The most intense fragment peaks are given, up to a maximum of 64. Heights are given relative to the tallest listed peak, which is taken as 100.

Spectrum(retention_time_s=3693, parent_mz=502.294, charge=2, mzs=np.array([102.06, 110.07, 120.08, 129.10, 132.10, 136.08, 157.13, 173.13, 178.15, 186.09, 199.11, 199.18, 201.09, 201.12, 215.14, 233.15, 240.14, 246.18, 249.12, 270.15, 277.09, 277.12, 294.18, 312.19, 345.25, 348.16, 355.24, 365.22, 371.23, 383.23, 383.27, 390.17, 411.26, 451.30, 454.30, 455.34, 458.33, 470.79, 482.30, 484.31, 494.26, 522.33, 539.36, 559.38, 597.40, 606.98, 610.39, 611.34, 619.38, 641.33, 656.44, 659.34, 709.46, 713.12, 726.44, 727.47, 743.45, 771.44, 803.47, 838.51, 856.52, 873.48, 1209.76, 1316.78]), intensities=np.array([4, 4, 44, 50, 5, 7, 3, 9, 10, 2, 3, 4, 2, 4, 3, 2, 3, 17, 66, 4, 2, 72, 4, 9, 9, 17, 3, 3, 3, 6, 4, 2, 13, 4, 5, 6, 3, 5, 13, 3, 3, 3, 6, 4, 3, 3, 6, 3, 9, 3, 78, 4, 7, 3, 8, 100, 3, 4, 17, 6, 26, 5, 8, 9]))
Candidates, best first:
* FEAPTIVKV	firm, 99%
Mods: none
Calculated mass: 1002.5750 Da
Matched intensity: 68%
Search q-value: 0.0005
From protein: CD166 antigen (ALCAM, Q13740)
Taxon: Homo sapiens
Measured neutral mass: 1002.573 Da
Fragment annotation: 727.47 -> y7 | 656.44 -> y6 | 277.12 -> b2 | 249.12 -> a2 | 120.08 -> immonium F | 856.52 -> y8 | 246.18 -> y2 | 348.16 -> b3 | 411.26 -> internal PTIV | 312.19 -> internal PTI | 345.25 -> y3 | 709.46 -> y7-18 | 838.51 -> y8-18 | 539.36 -> internal PTIVK | 383.23 -> internal APTI | 102.06 -> immonium E | 294.18 -> internal PTI-18 | 559.38 -> y5 | 659.34 -> b6 | 270.15 -> internal APT | 355.24 -> y7-18(2+) | 641.33 -> b6-18 | 458.33 -> y4 | 199.11 -> internal PT | 215.14 -> internal TI | 201.09 -> internal EA

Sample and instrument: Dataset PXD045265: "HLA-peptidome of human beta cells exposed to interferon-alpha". The sample originates from Homo sapiens. Recorded for this sample: strain: ECN90 beta-cell line; material: pancreatic beta cells; treatment: interferon-alpha; fraction: even HPLC fractions pool. The peptides were measured without protease digestion. Which instrument? Q Exactive HF.